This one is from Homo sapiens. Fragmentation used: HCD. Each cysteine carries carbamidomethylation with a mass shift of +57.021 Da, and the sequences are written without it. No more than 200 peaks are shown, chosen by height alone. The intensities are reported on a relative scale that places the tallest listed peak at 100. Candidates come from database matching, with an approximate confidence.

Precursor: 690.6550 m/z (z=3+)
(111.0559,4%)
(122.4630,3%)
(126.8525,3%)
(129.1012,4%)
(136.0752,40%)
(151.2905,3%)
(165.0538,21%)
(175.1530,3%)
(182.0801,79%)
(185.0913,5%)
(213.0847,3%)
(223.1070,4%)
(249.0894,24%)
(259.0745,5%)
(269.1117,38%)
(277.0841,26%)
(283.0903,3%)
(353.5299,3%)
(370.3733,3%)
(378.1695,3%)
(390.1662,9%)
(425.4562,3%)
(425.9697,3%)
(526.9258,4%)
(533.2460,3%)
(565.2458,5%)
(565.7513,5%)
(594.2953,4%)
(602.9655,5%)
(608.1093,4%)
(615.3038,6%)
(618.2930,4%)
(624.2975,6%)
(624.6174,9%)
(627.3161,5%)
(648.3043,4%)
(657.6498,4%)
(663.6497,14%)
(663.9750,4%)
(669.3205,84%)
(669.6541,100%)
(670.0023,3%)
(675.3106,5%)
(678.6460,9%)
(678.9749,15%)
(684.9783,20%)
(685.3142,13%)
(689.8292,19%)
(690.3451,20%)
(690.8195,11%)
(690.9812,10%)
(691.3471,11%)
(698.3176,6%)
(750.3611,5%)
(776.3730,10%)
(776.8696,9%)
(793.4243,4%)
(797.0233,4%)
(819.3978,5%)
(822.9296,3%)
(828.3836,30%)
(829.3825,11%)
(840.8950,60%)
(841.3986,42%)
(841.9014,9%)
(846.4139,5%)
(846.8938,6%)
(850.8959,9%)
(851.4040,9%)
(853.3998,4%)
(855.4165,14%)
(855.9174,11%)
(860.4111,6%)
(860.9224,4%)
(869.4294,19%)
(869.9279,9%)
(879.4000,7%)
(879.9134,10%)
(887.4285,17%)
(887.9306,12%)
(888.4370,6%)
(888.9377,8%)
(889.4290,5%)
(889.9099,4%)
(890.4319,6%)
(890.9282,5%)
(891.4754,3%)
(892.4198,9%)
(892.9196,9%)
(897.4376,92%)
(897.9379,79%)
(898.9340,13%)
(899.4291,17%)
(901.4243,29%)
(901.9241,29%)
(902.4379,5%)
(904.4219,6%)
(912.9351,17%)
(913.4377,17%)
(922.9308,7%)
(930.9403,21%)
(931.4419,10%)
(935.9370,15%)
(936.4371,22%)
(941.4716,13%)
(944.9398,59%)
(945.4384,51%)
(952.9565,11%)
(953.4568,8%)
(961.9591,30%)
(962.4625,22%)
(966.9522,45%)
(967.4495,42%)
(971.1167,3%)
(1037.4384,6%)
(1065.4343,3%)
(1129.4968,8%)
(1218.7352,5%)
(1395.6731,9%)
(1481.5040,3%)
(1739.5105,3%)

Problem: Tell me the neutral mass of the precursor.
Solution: 2068.943 Da, i.e. (m/z − 1.00728) × 3.

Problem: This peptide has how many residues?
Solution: Number of residues: 19.

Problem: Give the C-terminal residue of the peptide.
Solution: Tyrosine, written Y.

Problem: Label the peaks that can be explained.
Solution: 136.08 -> imm(Y) | 182.08 -> y1 | 213.08 -> b2-CH4SO | 249.09 -> a2 | 259.07 -> b2-H2O | 269.11 -> y2 | 277.08 -> b2 | 378.17 -> b6-NH3²⁺ | 390.17 -> b3 | 565.25 -> b10²⁺ | 565.75 -> b10²⁺+i | 669.32 -> p-CH4SO³⁺ | 669.65 -> p-CH4SO³⁺+i | 675.31 -> b5 | 684.98 -> p-NH3³⁺ | 685.31 -> p-NH3³⁺+i | 698.32 -> y14²⁺ | 750.36 -> b13²⁺ | 776.37 -> y15²⁺ | 776.87 -> y15²⁺+i | 828.38 -> y8 | 829.38 -> y8+i | 840.90 -> y16²⁺ | 841.40 -> y16²⁺+i | 841.90 -> y16²⁺+2i | 850.90 -> b16²⁺ | 851.40 -> b16²⁺+i | 892.42 -> b17-H2O²⁺ | 892.92 -> b17-H2O²⁺+i | 897.44 -> y17²⁺ | 897.94 -> y17²⁺+i | 901.42 -> b17²⁺ | 901.92 -> b17²⁺+i | 935.94 -> b18-H2O²⁺ | 936.44 -> b18-NH3²⁺ | 941.47 -> y9 | 944.94 -> b18²⁺ | 945.44 -> b18²⁺+i | 952.96 -> y18-H2O²⁺ | 953.46 -> y18-H2O²⁺+i | 961.96 -> y18²⁺ | 962.46 -> y18²⁺+i | 1129.50 -> b10

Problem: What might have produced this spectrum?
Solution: M[Oxidation]ELERPGGNEITRGGSTSY, firm